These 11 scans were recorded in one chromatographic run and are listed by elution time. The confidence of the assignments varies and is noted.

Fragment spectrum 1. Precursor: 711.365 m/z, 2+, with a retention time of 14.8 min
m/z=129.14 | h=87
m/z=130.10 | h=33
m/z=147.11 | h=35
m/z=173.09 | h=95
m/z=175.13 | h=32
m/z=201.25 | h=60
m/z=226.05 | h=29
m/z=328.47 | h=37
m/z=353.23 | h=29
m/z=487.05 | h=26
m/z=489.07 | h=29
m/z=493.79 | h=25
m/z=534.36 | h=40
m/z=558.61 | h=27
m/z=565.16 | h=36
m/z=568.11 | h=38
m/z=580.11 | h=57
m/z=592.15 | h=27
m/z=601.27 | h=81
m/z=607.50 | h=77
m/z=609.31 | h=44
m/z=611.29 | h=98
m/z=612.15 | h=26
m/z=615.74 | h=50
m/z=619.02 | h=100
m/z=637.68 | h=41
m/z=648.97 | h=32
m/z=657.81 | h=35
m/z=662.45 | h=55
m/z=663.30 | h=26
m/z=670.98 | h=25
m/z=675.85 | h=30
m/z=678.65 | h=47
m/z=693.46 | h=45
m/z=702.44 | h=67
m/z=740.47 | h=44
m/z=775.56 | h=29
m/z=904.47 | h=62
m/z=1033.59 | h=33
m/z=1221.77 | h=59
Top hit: SISTEEIKNTGSR (secure, 99%)
Modified residues: none | Share of listed intensity explained: 32%
Fragment ions: a2 173.09 | precursor-18^2+ 702.44 | y8 904.47 | b2 201.25 | y11 1221.77 | y6 662.45 | y5 534.36 | y10^2+ 568.11 | y9 1033.59 | y1 175.13 | y7 775.56 | y6 13C 663.30

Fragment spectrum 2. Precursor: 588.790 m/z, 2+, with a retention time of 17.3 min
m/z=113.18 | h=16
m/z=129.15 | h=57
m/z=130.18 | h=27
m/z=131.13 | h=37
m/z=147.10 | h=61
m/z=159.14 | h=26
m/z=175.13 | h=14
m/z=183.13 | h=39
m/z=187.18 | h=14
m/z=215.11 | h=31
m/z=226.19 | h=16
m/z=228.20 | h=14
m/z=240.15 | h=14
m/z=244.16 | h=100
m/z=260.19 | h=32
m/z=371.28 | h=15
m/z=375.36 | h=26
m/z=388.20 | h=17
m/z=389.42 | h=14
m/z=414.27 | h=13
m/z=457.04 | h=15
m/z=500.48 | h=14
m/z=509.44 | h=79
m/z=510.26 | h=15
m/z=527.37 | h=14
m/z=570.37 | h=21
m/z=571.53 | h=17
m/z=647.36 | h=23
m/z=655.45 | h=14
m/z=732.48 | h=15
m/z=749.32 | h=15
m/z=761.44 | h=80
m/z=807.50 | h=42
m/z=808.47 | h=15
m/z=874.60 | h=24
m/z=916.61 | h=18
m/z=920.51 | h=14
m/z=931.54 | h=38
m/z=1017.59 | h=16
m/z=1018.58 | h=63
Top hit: ASSGLNEEEIK (secure, 99%)
Modified residues: none | Share of listed intensity explained: 41%
Fragment ions: y6 761.44 | y9 1018.58 | y1 147.10 | y1-18 129.15 | y8 931.54 | a2 131.13 | y2 260.19 | b2 159.14 | y7 874.60 | y5 647.36 | y3-18 371.28 | b3-18 228.20

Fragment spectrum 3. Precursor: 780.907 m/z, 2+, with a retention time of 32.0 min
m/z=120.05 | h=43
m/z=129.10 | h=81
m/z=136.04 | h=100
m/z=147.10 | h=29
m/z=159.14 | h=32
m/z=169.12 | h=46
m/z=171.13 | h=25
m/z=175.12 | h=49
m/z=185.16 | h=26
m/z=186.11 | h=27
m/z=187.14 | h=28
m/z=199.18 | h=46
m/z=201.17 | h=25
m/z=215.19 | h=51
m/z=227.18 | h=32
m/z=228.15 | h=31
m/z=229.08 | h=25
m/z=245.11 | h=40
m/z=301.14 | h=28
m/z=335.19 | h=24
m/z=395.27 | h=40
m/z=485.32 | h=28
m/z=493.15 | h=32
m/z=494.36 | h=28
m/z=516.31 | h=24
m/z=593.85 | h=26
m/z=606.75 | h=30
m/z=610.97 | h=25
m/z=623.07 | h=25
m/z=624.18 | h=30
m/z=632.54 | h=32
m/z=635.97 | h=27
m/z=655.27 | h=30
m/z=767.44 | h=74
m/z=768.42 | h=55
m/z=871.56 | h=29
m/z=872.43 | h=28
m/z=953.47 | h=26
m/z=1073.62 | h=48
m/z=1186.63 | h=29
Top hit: VQM[Oxidation]LSDAGINIVER (probable, 90%)
Modified residues: oxidation on M3 | Share of listed intensity explained: 14%
Fragment ions: y1 175.12 | y10 1073.62 | y11 1186.63 | y8 871.56 | y11^2+ 593.85 | y4 516.31

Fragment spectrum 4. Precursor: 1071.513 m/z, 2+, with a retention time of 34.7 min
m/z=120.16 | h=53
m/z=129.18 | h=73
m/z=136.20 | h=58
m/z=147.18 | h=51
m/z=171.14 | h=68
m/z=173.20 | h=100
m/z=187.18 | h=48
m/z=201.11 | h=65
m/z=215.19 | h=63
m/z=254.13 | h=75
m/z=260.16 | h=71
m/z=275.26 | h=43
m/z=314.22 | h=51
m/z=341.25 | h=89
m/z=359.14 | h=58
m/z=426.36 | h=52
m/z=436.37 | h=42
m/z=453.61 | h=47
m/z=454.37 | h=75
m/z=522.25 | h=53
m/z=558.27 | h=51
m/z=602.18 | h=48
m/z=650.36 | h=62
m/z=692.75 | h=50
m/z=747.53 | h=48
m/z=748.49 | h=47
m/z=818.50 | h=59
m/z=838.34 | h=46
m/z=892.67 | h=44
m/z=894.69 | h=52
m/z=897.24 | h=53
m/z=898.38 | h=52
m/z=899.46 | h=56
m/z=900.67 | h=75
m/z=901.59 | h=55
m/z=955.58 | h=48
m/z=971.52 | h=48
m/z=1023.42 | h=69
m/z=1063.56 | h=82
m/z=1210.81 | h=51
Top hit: SIGTLIC[Carbamidomethyl]EQNC[Carbamidomethyl]SEKDFLK (probable, 90%)
Modified residues: carbamidomethylation on C7 and carbamidomethylation on C11 | Share of listed intensity explained: 26%
Fragment ions: a2 173.20 | y2 260.16 | b2 201.11 | y5 650.36 | b4 359.14 | F immonium 120.16 | y4 522.25 | y1 147.18 | y16^2+ 971.52 | y14^2+ 892.67

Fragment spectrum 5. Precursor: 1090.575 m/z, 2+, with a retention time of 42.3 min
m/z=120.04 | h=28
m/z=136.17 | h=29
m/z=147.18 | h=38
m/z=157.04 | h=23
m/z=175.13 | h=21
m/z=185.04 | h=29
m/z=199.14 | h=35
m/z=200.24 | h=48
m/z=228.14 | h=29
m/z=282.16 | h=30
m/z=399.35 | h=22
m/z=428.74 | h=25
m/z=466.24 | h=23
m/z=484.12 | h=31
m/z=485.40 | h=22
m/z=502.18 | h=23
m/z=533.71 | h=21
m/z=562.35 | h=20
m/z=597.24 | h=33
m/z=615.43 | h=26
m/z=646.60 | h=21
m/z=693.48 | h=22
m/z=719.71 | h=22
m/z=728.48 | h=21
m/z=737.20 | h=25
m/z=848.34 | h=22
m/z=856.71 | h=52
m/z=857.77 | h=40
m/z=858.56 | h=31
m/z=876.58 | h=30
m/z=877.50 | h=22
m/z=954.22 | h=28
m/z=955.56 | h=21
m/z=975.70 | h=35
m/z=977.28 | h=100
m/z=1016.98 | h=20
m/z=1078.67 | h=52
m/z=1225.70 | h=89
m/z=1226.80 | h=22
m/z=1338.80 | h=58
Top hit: NIPTTTTLIFTTGQEAGSLSK (probable, 90%)
Modified residues: none | Share of listed intensity explained: 42%
Fragment ions: y19^2+ 977.28 | y12 1225.70 | y13 1338.80 | y11 1078.67 | a2 200.24 | y1 147.18 | y9 876.58 | b2 228.14 | F immonium 120.04 | y12 13C 1226.80 | b9 955.56 | y6 562.35

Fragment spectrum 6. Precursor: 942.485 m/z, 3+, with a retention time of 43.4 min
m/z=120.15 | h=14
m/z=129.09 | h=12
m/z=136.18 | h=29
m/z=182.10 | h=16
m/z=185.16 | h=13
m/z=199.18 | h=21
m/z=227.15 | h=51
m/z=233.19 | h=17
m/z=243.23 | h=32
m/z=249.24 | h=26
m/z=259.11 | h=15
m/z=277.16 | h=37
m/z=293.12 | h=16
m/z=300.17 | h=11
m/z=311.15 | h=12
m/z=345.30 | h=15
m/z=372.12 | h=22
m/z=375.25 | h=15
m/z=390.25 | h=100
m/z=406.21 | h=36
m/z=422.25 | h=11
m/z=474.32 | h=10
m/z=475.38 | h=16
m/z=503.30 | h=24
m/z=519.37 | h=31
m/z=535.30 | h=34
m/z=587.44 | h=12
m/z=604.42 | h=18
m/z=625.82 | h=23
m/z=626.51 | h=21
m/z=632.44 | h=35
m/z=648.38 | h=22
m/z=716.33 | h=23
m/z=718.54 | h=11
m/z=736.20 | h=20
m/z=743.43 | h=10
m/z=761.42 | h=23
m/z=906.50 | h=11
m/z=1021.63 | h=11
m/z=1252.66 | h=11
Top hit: FINVSYKPDNTPITDVDYAANNIIK (probable, 90%)
Modified residues: none | Share of listed intensity explained: 23%
Fragment ions: b2-18 or y2-17 243.23 | Y immonium 136.18 | y13-18^2+ 716.33 | a2 233.19 | b8^2+ 475.38 | b3 375.25 | F immonium 120.15 | y1-18 129.09 | y9 1021.63 | y8 906.50 | b4 474.32 | y7 743.43

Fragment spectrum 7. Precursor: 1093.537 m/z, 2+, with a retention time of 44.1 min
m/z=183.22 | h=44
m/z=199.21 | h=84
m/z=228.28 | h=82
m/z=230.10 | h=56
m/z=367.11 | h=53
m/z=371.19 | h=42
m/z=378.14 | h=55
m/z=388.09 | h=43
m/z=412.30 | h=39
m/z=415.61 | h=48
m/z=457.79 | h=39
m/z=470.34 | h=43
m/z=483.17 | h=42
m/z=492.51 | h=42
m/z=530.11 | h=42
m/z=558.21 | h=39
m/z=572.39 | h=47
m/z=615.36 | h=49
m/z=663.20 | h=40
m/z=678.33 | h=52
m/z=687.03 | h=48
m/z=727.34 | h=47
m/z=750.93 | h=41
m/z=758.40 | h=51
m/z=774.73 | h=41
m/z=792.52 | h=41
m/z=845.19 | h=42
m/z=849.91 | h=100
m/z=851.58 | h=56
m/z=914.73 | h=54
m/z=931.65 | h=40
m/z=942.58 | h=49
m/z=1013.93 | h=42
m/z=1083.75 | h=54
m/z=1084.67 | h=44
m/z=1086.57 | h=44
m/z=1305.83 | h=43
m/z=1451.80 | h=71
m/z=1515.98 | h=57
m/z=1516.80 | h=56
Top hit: IINAC[Carbamidomethyl]VPLSEM[Oxidation]FGYATDLR (probable, 90%)
Modified residues: carbamidomethylation on C5 and oxidation on M11 | Share of listed intensity explained: 19%
Fragment ions: a2 199.21 | y13 1515.98 | y13 13C 1516.80 | y8 942.58 | b5 572.39 | y11 1305.83 | b4 412.30

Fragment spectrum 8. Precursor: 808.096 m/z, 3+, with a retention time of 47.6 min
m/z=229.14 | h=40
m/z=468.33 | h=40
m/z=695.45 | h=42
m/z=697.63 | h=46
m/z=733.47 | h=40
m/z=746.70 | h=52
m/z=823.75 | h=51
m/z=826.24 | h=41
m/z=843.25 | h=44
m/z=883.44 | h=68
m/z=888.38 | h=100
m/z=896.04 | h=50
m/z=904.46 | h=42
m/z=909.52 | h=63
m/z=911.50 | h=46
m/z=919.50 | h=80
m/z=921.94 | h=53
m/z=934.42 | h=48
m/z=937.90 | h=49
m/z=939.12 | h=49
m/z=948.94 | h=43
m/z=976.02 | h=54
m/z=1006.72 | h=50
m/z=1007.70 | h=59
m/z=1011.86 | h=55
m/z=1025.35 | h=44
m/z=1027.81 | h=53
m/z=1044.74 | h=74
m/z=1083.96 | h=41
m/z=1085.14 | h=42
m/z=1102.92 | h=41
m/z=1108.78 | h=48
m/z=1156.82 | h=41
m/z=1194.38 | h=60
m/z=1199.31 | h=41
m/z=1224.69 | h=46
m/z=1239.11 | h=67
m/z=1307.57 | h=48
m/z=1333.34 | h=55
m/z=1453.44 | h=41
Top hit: NNDFIILDSINNQILINPSHK (probable, 90%)
Modified residues: none | Share of listed intensity explained: 6%
Fragment ions: y6 695.45 | y4 468.33 | b2 229.14

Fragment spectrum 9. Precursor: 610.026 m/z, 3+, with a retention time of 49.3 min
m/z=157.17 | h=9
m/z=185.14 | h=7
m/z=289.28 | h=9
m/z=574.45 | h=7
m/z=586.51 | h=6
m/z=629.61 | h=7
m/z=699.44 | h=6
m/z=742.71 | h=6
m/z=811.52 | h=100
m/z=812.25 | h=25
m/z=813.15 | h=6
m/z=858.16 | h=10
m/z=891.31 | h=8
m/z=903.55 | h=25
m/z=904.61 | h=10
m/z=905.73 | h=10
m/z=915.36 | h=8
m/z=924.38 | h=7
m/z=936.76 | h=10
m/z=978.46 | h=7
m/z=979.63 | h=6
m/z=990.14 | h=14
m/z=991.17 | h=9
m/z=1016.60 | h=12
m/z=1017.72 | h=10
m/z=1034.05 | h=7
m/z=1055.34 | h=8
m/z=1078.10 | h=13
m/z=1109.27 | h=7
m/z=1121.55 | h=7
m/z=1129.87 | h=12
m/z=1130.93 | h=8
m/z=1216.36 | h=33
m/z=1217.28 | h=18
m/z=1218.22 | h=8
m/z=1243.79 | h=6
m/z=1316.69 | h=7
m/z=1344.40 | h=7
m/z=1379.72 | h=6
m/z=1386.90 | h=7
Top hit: IAC[Carbamidomethyl]AGLLLISEIDALKK (secure, 99%)
Modified residues: carbamidomethylation on C3 | Share of listed intensity explained: 26%
Fragment ions: y8 903.55 | y9 1016.60 | y10 1129.87 | y8 13C 904.61 | y9 13C 1017.72 | y16^2+ 858.16 | a2 157.17 | y10 13C 1130.93 | y5 574.45 | b2 185.14 | b6 586.51 | b7 699.44 | y14^2+ 742.71

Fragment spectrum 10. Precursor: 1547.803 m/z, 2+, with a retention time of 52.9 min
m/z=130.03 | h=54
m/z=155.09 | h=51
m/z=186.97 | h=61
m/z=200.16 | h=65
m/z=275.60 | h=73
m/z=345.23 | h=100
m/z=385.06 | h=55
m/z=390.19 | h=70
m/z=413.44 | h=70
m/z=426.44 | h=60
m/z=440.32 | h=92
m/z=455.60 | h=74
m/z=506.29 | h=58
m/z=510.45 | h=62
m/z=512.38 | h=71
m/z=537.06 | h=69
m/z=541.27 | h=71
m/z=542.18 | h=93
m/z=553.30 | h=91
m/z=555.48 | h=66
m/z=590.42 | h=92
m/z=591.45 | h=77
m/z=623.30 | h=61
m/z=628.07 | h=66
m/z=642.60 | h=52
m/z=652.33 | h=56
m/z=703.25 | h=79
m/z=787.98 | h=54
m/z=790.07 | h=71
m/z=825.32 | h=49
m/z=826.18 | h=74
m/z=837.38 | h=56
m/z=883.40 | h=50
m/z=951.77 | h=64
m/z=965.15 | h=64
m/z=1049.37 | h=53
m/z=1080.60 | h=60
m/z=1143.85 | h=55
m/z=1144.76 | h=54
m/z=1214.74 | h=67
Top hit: VVNINISDLSPQITWGTNPDQVISIDQK (uncertain, 60%)
Fragment ions: y5 590.42 | y6 703.25 | y3 390.19 | b4 426.44

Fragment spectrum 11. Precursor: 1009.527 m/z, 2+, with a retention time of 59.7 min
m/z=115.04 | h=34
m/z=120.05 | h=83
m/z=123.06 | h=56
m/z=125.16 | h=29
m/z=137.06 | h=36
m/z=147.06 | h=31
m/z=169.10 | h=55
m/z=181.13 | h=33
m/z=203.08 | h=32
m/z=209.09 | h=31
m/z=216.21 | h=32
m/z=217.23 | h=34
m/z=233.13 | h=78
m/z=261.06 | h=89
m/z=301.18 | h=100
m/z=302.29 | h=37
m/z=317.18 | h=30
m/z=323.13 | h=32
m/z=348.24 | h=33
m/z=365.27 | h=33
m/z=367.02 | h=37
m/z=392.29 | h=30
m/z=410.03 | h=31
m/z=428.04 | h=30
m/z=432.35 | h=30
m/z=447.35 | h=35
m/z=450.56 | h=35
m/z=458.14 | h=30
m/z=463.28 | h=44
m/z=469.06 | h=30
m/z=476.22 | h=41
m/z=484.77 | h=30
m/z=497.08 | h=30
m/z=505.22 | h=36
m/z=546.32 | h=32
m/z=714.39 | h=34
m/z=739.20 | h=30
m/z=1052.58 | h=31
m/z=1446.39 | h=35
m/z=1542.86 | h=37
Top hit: FLSQPFFVAEVFTGFPGK (probable, 90%)
Modified residues: none | Share of listed intensity explained: 32%
Fragment ions: y3 301.18 | b2 261.06 | a2 233.13 | b4 476.22 | y14 1542.86 | y5 505.22 | b3 348.24 | y1 147.06 | y10 1052.58 | b4-18 458.14

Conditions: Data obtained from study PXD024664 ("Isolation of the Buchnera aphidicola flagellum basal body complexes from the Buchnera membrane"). This one is from Buchnera aphidicola str. APS (Acyrthosiphon pisum). Tests a procedure to isolate flagellum basal body complexes from the membrane of the aphid endosymbiont Buchnera aphidicola. Samples were taken at five successive purification steps (lysate, pH 10, first spin, third spin, final pellet) and analysed by proteomics to follow the enrichment of flagellum-related proteins. Experimental condition: strain: APS (symbiont of Acyrthosiphon pisum); material: Buchnera cells isolated from pea aphids; host: Acyrthosiphon pisum line LSR1, 4th instar. The proteins had been digested by trypsin. The mass spectrometer was Orbitrap Fusion. Low-resolution MS/MS; allow 0.5 m/z on fragment masses.